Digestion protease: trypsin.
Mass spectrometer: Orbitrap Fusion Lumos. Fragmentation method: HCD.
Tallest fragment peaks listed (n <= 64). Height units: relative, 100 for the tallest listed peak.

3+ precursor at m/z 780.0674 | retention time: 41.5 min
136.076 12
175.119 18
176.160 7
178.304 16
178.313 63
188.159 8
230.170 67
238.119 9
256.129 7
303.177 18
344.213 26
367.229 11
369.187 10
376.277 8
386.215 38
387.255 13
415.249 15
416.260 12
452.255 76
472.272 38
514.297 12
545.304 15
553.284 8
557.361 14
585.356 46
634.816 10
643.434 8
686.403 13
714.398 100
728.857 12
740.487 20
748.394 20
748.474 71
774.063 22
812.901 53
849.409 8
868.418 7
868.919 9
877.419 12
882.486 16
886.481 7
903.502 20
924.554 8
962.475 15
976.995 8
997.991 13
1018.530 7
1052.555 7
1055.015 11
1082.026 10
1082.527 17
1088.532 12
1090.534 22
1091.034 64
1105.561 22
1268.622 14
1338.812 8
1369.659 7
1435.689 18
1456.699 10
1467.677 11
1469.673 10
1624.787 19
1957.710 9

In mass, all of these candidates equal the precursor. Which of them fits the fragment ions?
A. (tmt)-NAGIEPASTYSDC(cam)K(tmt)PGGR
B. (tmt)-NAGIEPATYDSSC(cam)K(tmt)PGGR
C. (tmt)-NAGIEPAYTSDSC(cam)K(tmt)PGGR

Option A.

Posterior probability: 99%
What each peak is: 175.119 is y1, 386.215 is y4, 903.502 is y6, 452.255 is y6(2+), 1018.530 is y7, 1105.561 is y8, 553.284 is y8(2+), 1268.622 is y9, 634.816 is y9(2+), 1456.699 is y11, 728.857 is y11(2+), 1624.787 is y13, 812.901 is y13(2+), 877.419 is y14(2+), 962.475 is y16(2+), 997.991 is y17(2+), 344.213 is b1, 415.249 is b2, 472.272 is b3, 585.356 is b4, 714.398 is b5, 882.486 is b7, 1435.689 is b12, 976.995 is b14(2+), 369.187 is y4-NH3, 886.481 is y6-NH3, 1088.532 is y8-NH3, 868.418 is y14-H2O(2+), 1052.555 is b9-H2O, 387.255 is a2, 557.361 is a4, 686.403 is a5, 774.063 is p-H2O(3+), 238.119 is internal PAS-H2O, 256.129 is internal PAS, 136.076 is immonium Y, 230.170 is intact tag, 868.919 is y14-H2O(2+) isotope